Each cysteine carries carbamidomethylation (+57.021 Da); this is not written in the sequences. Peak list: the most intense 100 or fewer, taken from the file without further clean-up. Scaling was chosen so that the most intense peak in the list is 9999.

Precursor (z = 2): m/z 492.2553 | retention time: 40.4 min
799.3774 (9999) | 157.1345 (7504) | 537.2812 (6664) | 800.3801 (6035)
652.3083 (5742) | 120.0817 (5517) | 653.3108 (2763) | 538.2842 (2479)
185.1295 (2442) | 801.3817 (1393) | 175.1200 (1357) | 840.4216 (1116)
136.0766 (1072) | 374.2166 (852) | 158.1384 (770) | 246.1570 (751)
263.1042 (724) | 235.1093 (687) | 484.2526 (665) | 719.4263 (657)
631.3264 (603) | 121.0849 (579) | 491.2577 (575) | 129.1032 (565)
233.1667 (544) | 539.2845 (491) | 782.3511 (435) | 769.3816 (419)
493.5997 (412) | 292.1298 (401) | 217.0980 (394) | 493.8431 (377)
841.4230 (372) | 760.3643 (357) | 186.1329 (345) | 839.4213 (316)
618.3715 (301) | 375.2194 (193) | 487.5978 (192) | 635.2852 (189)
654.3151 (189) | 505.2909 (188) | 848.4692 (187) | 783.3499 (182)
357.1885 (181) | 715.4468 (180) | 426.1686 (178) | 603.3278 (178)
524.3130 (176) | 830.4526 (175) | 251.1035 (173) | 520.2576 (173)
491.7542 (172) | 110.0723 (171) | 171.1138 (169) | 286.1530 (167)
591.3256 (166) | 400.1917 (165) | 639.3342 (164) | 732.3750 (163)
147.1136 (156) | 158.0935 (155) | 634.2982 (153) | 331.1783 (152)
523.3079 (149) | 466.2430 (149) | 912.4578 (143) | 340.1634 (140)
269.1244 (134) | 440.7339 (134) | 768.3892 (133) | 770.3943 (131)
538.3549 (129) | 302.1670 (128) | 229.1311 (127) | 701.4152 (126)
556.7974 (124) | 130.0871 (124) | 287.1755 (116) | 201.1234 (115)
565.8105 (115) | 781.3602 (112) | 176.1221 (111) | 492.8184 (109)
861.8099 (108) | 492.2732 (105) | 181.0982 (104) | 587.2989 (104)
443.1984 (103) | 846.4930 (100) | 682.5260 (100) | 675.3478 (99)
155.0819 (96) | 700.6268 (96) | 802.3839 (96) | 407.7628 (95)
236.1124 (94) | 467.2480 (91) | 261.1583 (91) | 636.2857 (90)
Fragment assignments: 175.1200 = y1 +R | 246.1570 = y2 +A | 374.2166 = y3 +Q | 537.2812 = y4 +Y | 652.3083 = y5 +D | 799.3774 = y6 +F | 400.1917 = y6²⁺ | 912.4578 = y7 +L | 185.1295 = b2 +AL | 158.0935 = y1-NH3 | 229.1311 = y2-NH3 | 357.1885 = y3-NH3 | 520.2576 = y4-NH3 | 634.2982 = y5-H2O | 635.2852 = y5-NH3 | 781.3602 = y6-H2O | 782.3511 = y6-NH3 | 157.1345 = a2 | 235.1093 = FD-CO internal | 263.1042 = FD internal | 292.1298 = YQ internal | 426.1686 = FDY internal | 120.0817 = immonium F | 136.0766 = immonium Y | 121.0849 = immonium F+i | 158.1384 = a2+i | 176.1221 = y1+i | 186.1329 = b2+i | 236.1124 = FD-CO internal+i | 375.2194 = y3+i | 538.2842 = y4+i | 539.2845 = y4+2i | 636.2857 = y5-NH3+i | 653.3108 = y5+i | 654.3151 = y5+2i | 783.3499 = y6-NH3+i | 800.3801 = y6+i | 801.3817 = y6+2i | 802.3839 = y6+3i
Candidates, best first:
- ALFDYQAR	99%
PTMs: none
Calculated monoisotopic mass: 982.4872 Da
Bond coverage: 7 of 7
Measured neutral mass: 982.496 Da
Order not shown by the fragments: none

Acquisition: The sample analysed here came from Homo sapiens. Spectra were acquired by HCD fragmentation.